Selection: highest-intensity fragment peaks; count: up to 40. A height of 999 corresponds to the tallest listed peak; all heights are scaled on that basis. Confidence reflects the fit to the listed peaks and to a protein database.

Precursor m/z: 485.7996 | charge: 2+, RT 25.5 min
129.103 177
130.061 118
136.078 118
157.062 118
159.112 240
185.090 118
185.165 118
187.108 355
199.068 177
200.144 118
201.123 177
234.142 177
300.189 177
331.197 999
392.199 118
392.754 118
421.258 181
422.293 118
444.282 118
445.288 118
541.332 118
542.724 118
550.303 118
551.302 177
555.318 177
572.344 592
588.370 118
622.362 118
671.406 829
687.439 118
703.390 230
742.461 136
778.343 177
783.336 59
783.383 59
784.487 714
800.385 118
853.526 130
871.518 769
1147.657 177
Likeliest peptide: VSLVQIPSK (99%)
Modified residues: none
Calculated monoisotopic mass: 969.5859 Da
Mass error: -1.3 ppm
Explained intensity: 65%
Backbone bonds with an ion: 7 of 8
Source protein: Eukaryotic translation initiation factor 3 subunit B (LOC101495139, A0A3Q7K746)
Position in protein: 392-400
Measured neutral mass: 969.585 Da
Identified fragments: 234.14: y2; 331.20: y3; 444.28: y4; 572.34: y5; 671.41: y6; 784.49: y7; 392.75: y7++; 871.52: y8; 187.11: b2; 300.19: b3; 129.10: y1-H2O; 555.32: y5-NH3; 853.53: y8-H2O; 159.11: a2; 185.09: internal PS; 201.12: internal SL

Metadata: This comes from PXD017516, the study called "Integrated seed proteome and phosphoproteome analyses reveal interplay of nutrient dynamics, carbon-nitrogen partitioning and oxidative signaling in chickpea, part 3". The biological source of the sample is Cicer arietinum. Digestion of the proteins employed trypsin. MS/MS acquired on TripleTOF 6600.